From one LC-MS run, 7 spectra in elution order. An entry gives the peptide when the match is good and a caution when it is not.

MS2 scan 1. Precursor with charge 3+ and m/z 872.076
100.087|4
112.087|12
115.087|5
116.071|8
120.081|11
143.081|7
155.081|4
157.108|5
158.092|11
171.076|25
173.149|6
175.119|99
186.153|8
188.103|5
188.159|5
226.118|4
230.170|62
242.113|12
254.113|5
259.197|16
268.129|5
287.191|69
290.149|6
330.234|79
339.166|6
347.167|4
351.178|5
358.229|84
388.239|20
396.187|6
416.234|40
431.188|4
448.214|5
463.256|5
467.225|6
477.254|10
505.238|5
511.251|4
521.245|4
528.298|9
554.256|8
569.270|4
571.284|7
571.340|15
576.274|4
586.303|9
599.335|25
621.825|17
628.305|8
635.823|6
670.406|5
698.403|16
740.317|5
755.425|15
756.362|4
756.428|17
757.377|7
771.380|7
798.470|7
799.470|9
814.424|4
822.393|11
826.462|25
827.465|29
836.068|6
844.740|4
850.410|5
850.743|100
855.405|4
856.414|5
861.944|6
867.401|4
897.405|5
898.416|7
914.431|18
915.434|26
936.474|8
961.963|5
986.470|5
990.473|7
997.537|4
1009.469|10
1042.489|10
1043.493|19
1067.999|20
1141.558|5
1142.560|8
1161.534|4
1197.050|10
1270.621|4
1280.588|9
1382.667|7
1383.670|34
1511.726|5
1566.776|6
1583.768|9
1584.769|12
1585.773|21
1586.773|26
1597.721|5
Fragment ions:
  175.119 y1 +R
  571.284 y5
  628.305 y6 +G
  756.362 y7 +Q
  287.191 b1 +(+229.16)-G
  416.234 b2 +E
  586.303 b4 +P(+15.99)G
  477.254 b8++
  635.823 b11++ +P(+15.99)GF
  771.380 b14++ +P(+15.99)GT
  856.414 b16++ +P(+15.99)G
  157.108 y1-H2O
  158.092 y1-NH3
  554.256 y5-NH3
  1009.469 y10-CH4SO
  1280.588 y13-CH4SO
  1597.721 y16-CH4SO
  936.474 b8-NH3
  259.197 a1
  388.239 a2
  850.743 precursor-CH4SO+++
  268.129 internal-P(+15.99)GP
  396.187 internal-QGPP(+15.99)
  112.087 imm. R-NH3
  120.081 imm. F
  230.170 tag ion
Matches:
1. (+229.16)-GEP(+15.99)GPGGRP(+15.99)GFP(+15.99)GTP(+15.99)GM(+15.99)QGPP(+15.99)GER, 65%
2. another sequence or form, 35%
Precursor neutral mass: 2613.206 Da

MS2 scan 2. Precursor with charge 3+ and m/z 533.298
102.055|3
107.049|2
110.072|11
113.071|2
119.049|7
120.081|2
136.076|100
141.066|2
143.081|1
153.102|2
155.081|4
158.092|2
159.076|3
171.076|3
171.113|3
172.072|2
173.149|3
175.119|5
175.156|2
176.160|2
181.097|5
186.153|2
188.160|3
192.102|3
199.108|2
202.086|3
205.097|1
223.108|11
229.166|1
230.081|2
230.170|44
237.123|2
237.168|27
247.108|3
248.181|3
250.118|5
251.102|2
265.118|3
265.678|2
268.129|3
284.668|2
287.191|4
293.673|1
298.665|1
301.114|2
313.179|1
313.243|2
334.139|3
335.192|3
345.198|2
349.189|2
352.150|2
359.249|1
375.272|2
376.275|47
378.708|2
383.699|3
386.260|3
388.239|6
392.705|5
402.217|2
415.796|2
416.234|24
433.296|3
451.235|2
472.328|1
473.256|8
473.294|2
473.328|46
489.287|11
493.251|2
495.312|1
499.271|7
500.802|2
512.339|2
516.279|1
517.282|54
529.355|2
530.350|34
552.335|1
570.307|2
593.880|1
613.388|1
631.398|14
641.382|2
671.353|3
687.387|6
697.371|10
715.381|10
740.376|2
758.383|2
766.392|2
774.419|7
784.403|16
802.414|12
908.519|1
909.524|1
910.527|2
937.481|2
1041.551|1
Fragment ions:
  376.275 y1 +K(+229.16)
  473.328 y2 +P
  237.168 y2++
  530.350 y3 +G
  265.678 y3++
  631.398 y4 +T
  287.191 b1 +(+229.16)-G
  416.234 b2 +E
  517.282 b3 +T
  715.381 b5 +PT
  802.414 b6 +S
  359.249 y1-NH3
  512.339 y3-H2O
  613.388 y4-H2O
  499.271 b3-H2O
  697.371 b5-H2O
  784.403 b6-H2O
  388.239 a2
  489.287 a3
  687.387 a5
  774.419 a6
  141.066 internal-TG-H2O
  155.081 internal-GP
  159.076 internal-TG
  171.113 internal-TP-CO
  181.097 internal-TP-H2O
  199.108 internal-TP
  223.108 internal-SY-CO
  237.123 internal-YT-CO
  247.108 internal-YT-H2O
  251.102 internal-SY
  265.118 internal-YT
  334.139 internal-TSY-H2O
  352.150 internal-TSY
  102.055 imm. E
  136.076 imm. Y
  230.170 tag ion
Matches:
1. (+229.16)-GETPTSYTGPK(+229.16) with an M+2 precursor, 99%
From protein: MAM domain-containing protein 2 (MAMDC2, Q7Z304)
Precursor neutral mass: 1596.872 Da (M+2 peak)
Residues whose order the peaks leave open: P4-T5

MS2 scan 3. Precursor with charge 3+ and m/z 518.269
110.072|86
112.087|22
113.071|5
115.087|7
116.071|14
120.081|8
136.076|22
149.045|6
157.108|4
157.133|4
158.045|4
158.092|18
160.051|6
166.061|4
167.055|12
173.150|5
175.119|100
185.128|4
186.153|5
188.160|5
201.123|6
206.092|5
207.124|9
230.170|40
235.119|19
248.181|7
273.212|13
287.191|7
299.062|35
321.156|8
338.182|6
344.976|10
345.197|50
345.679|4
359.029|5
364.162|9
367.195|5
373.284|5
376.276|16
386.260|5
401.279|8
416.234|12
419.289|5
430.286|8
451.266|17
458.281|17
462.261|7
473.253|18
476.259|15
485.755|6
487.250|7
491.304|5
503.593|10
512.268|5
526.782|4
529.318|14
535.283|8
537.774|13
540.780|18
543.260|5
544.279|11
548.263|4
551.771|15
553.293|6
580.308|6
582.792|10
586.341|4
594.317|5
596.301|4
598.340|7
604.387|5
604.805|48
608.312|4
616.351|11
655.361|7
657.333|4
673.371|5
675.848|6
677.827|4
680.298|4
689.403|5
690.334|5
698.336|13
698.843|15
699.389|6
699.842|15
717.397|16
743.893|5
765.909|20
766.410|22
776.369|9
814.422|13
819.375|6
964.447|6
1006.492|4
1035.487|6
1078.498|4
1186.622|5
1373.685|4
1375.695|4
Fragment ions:
  175.119 y1 +R
  338.182 y2 +Y
  451.266 y3 +L
  548.263 y9++
  604.805 y10++ +I
  345.197 b1 +(+229.16)-D
  458.281 b2 +I
  529.318 b3 +A
  616.351 b4 +S
  717.397 b5 +T
  476.259 b7++ +PH
  551.771 b8++ +E(+21.98)
  608.312 b9++ +L
  157.108 y1-H2O
  158.092 y1-NH3
  321.156 y2-NH3
  819.375 y6-NH3
  1078.498 y9-NH3
  598.340 b4-H2O
  699.389 b5-H2O
  430.286 a2
  689.403 a5
  512.268 precursor-H2O+++
  157.133 internal-IA-CO
  185.128 internal-IA
  207.124 internal-PH-CO
  235.119 internal-PH
  110.072 imm. H
  112.087 imm. R-NH3
  136.076 imm. Y
  230.170 tag ion
Matches:
1. (+229.16)-DIASTPHELYR plus a sodium ion in place of a proton (+21.982 Da), site not determined, 90%
From protein: Collagen alpha-2(VI) chain (COL6A2, P12110)
Precursor neutral mass: 1551.785 Da

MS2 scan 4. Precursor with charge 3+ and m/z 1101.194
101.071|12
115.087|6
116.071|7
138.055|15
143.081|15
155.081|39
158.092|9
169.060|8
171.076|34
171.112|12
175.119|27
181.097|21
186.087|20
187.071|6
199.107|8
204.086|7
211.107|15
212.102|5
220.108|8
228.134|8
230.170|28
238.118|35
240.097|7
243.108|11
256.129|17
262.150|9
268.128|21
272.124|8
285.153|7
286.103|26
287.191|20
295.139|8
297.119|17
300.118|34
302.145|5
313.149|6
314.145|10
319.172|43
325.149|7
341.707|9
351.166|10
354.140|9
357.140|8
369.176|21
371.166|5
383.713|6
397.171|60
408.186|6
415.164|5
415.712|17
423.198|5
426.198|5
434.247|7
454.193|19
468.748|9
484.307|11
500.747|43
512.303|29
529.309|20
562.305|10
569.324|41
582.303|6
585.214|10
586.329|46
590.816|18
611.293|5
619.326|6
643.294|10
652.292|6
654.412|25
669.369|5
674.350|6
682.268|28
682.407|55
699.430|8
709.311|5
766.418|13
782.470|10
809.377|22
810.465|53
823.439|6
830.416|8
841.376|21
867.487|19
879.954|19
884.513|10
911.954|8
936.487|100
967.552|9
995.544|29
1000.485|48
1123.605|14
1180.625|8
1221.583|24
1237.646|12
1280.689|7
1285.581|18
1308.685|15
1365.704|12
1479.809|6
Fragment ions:
  175.119 y1 +R
  262.150 y2 +S
  319.172 y3 +G
  529.309 y5 +PI
  586.329 y6 +G
  830.416 y8 +PM(+15.99)
  415.712 y8++
  1000.485 y10 +P(+15.99)G
  500.747 y10++
  1285.581 y13 +P(+15.99)GD
  643.294 y13++
  841.376 y17++
  287.191 b1 +(+229.16)-G
  512.303 b3 +PQ
  569.324 b4 +G
  682.407 b5 +L
  810.465 b6 +Q
  867.487 b7 +G
  995.544 b8 +Q
  1123.605 b9 +Q
  1180.625 b10 +G
  1237.646 b11 +G
  1308.685 b12 +A
  1365.704 b13 +G
  158.092 y1-NH3
  302.145 y3-NH3
  285.153 y6-NH3++
  669.369 y7-CH4SO
  766.418 y8-CH4SO
  383.713 y8-CH4SO++
  823.439 y9-CH4SO
  936.487 y10-CH4SO
  468.748 y10-CH4SO++
  1221.583 y13-CH4SO
  611.293 y13-CH4SO++
  809.377 y17-CH4SO++
  484.307 a3
  654.412 a5
  782.470 a6
  967.552 a8
  1280.689 a12
  186.087 internal-GGA
  238.118 internal-GPT-H2O
  243.108 internal-QGG
  256.129 internal-GPT
  268.128 internal-GPP(+15.99)
  286.103 internal-P(+15.99)GD
  300.118 internal-P(+15.99)GE
  313.149 internal-GPTG
  314.145 internal-QGQ
  325.149 internal-GPP(+15.99)G
  357.140 internal-GEP(+15.99)G
  369.176 internal-TGPP(+15.99)
  371.166 internal-GQQG
  397.171 internal-PP(+15.99)GE
  415.164 internal-P(+15.99)GPM(+15.99)
  585.214 internal-P(+15.99)GEP(+15.99)GD
  101.071 imm. Q
  230.170 tag ion
Matches:
1. (+229.16)-GPQGLQGQQGGAGPTGPP(+15.99)GEP(+15.99)GDP(+15.99)GPM(+15.99)GPIGSR, 50%
2. (+229.16)-GPQGLQGQQGGAGPTGPP(+15.99)GEP(+15.99)GDP(+15.99)GP(+15.99)MGPIGSR, 20%
3. another sequence or form, 30%
Precursor neutral mass: 3300.560 Da

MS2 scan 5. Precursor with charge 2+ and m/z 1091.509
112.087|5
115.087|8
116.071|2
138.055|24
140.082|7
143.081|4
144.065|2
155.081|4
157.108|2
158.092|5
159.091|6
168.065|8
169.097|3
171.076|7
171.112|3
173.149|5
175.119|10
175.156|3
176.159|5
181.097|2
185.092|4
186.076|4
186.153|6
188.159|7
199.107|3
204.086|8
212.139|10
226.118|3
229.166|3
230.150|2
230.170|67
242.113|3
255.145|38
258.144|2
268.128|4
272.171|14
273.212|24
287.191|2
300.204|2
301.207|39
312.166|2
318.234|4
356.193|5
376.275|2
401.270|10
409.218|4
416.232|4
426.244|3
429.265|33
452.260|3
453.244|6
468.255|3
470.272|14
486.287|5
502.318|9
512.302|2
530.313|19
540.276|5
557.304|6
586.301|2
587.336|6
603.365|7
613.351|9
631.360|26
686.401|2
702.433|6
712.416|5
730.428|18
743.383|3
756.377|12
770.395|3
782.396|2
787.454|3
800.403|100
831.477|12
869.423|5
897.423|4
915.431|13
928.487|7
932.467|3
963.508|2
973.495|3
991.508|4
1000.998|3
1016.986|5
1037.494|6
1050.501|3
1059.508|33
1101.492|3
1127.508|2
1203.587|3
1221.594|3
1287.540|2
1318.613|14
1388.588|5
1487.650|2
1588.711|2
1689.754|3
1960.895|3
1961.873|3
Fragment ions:
  175.119 y1 +R
  272.171 y2 +P
  470.272 y4 +PT
  557.304 y5 +S
  743.383 y6 +W
  800.403 y7 +G
  915.431 y8 +N(+0.98)
  301.207 b1 +(+229.16)-A
  429.265 b2 +Q
  530.313 b3 +T
  631.360 b4 +T
  730.428 b5 +V
  831.477 b6 +T
  991.508 b7 +C(+57.02)
  157.108 y1-H2O
  158.092 y1-NH3
  255.145 y2-NH3
  356.193 y3-NH3
  452.260 y4-H2O
  453.244 y4-NH3
  540.276 y5-NH3
  782.396 y7-H2O
  897.423 y8-H2O
  1127.508 y10-CH4SO
  1287.540 y11-CH4SO
  1388.588 y12-CH4SO
  1487.650 y13-CH4SO
  1588.711 y14-CH4SO
  1689.754 y15-CH4SO
  512.302 b3-H2O
  613.351 b4-H2O
  712.416 b5-H2O
  973.495 b7-H2O
  1203.587 b9-CH4SO
  1318.613 b10-CH4SO
  273.212 a1
  401.270 a2
  502.318 a3
  603.365 a4
  702.433 a5
  963.508 a7
  1059.508 precursor-CH4SO++
  171.112 internal-PT-CO
  181.097 internal-PT-H2O
  185.092 internal-SP
  199.107 internal-PT
  112.087 imm. R-NH3
  159.091 imm. W
  230.170 tag ion
Matches:
1. (+229.16)-AQTTVTC(+57.02)M(+15.99)EN(+0.98)GWSPTPR, 90%
From protein: Complement factor H (CFH, P08603)
Precursor neutral mass: 2181.003 Da
Residues whose order the peaks leave open: M8-E9, P14-T15

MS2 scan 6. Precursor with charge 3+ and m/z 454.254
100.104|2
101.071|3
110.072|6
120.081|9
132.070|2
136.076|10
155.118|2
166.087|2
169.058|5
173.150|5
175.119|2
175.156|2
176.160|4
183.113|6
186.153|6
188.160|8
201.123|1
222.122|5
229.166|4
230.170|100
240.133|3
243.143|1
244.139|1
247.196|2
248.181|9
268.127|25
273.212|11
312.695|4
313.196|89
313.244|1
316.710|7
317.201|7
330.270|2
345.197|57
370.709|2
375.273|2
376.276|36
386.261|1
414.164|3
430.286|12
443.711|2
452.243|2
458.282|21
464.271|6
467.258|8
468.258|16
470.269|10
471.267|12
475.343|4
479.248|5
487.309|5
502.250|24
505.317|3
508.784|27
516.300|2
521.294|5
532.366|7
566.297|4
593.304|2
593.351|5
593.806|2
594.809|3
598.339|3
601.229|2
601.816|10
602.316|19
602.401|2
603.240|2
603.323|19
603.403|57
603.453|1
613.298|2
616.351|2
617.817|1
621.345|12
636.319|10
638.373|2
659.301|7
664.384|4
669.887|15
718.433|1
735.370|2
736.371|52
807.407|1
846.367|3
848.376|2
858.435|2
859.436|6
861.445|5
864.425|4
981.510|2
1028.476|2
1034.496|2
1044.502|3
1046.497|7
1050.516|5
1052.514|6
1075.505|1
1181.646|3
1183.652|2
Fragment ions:
  376.276 y1 +K(+229.16)
  475.343 y2 +V
  532.366 y3 +G
  603.403 y4 +A
  370.709 y5++ +D(+21.98)
  452.243 y6++ +Y
  508.784 y7++ +L
  345.197 b1 +(+229.16)-D
  458.282 b2 +L
  621.345 b3 +Y
  317.201 a1
  430.286 a2
  593.351 a3
  414.164 internal-LYD(+21.98)
  136.076 imm. Y
  230.170 tag ion
Matches:
1. (+229.16)-DLYDAGVK(+229.16) with a sodium ion in place of a proton (+21.982 Da) (unlocalised), 90%
Precursor neutral mass: 1359.740 Da

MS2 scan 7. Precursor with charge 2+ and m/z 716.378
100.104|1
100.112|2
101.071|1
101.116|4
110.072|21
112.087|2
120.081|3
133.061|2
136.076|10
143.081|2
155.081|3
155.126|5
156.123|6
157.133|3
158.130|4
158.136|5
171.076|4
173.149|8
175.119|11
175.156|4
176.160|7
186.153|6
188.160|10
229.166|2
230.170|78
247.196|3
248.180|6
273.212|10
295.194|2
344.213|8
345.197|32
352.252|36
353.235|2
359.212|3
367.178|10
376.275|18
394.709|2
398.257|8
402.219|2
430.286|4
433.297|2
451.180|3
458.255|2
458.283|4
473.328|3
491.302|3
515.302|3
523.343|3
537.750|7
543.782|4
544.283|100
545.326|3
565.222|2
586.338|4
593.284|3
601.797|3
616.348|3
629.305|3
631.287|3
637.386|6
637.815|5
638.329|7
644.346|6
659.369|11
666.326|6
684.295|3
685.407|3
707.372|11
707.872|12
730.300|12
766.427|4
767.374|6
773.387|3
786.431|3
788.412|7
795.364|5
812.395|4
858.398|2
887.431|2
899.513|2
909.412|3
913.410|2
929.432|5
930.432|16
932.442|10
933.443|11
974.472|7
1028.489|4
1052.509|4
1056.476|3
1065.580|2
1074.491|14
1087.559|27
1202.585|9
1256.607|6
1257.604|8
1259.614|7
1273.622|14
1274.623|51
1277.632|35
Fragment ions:
  376.275 y1 +K(+229.16)
  523.343 y2 +F
  637.386 y3 +N
  788.412 y4 +E(+21.98)
  394.709 y4++
  974.472 y6 +GE
  1087.559 y7 +L
  544.283 y7++
  345.197 b1 +(+229.16)-D
  458.283 b2 +L
  515.302 b3 +G
  644.346 b4 +E
  795.364 b5 +E(+21.98)
  909.412 b6 +N
  1056.476 b7 +F
  430.286 a2
  616.348 a4
  767.374 a5
  1028.489 a7
  707.372 precursor-H2O++
  451.180 internal-LGEE(+21.98)
  120.081 imm. F
  230.170 tag ion
  707.872 precursor-H2O++ 13C
Matches:
1. (+229.16)-DLGEENFK(+229.16) with a sodium ion in place of a proton (+21.982 Da) (unlocalised), 90%
From protein: Albumin (ALB, P02768)
Precursor neutral mass: 1430.741 Da

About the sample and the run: Sample species: Homo sapiens. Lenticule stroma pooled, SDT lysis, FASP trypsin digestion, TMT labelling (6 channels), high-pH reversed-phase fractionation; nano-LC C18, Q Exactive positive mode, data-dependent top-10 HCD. Sample details: run type: fraction series; material: corneal stroma tissue (surgical lenticule); clinical group: myopia; tmt channels: low myopia (3 pools) and high myopia (3 pools); fraction: fraction 5. enzyme=trypsin. The peptide ions were fragmented by HCD; the mass spectrometer was Q Exactive.